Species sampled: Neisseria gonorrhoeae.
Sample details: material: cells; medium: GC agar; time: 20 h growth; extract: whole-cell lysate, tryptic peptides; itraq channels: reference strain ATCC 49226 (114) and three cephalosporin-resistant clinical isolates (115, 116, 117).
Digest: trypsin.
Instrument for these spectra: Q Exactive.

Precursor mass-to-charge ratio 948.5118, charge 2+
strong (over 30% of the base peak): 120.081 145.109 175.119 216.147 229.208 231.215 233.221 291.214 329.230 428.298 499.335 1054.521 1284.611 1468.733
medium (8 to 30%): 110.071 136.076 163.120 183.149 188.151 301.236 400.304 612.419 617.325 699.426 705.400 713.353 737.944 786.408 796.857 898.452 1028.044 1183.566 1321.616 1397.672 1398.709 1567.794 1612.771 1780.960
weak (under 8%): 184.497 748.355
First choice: [+144.1021]-AIVALTESGSTAFEISR
Assignment confidence: high
Precursor mass error: -1.7 ppm | Share of listed intensity explained: 51% | Bond coverage: 8 of 16 | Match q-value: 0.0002 | Order not shown by the fragments: S8-S16
Peak identities:
ion	m/z
imm F	120.081
cleaved tag	145.109
y(1)+	175.119
a(1)+	188.151
b(1)+	216.147
a(2)+	301.236
b(2)+	329.230
a(3)+	400.304
b(3)+	428.298
b(4)+	499.335
b(5)+	612.419
y(10)+	1054.521
y(11)+	1183.566
y(12)+	1284.611
y(13)+	1397.672
y(14)+	1468.733
y(15)+	1567.794